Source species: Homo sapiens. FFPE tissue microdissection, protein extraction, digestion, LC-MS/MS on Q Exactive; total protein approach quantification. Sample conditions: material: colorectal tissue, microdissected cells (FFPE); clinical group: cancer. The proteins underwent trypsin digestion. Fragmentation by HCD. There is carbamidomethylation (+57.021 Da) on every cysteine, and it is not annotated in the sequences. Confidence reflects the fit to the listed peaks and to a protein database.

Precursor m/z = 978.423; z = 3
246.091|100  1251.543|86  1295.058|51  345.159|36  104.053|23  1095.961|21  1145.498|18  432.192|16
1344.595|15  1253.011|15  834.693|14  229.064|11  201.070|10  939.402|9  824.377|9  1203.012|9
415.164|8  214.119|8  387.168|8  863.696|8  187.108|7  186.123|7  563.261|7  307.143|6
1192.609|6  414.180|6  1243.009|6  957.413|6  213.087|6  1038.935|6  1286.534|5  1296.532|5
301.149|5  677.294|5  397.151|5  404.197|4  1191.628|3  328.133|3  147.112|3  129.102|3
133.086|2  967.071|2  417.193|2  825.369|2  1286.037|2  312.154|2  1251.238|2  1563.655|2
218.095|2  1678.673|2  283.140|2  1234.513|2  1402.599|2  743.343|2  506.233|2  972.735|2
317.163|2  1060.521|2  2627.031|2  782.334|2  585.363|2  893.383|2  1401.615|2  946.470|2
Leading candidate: MNVSPDVNYEELARCTDDFNGAQCK
Probability correct: 0.99
Close rivals: none in contention
Elemental formula: C120H185N35O45S3; Explained intensity: 84%; Cleavages seen: 16 of 24; Protein match: 26S proteasome regulatory subunit 6A (PSMC3, P17980); Protein's organism: Homo sapiens; Neutral mass: 2932.247 Da
Annotation: {"104.053": "M immonium", "129.102": "y(1)-H2O", "147.112": "y(1)", "186.123": "int. NV-CO", "187.108": "int. VS", "213.087": "int. PD", "214.119": "int. NV", "218.095": "a(2)", "229.064": "b(2)-NH3", "246.091": "b(2)", "283.140": "int. NVS-H2O", "301.149": "int. NVS", "307.143": "y(2)", "312.154": "int. PDV", "317.163": "a(3)", "328.133": "b(3)-NH3", "345.159": "b(3)", "404.197": "a(4)", "414.180": "b(4)-H2O", "415.164": "b(4)-NH3", "417.193": "y(3)-H2O", "432.192": "b(4)", "506.233": "y(4)", "563.261": "y(5)", "677.294": "y(6)", "743.343": "b(7)", "824.377": "y(7)", "939.402": "y(8)", "957.413": "y(16)++", "972.735": "prec-NH3+++", "1038.935": "y(17)++", "1095.961": "y(18)++", "1145.498": "y(19)++", "1203.012": "y(20)++", "1243.009": "y(21)-NH3++", "1251.543": "y(21)++", "1286.037": "y(22)-H2O++", "1286.534": "y(22)-NH3++", "1295.058": "y(22)++", "1344.595": "y(23)++", "1401.615": "y(24)++"}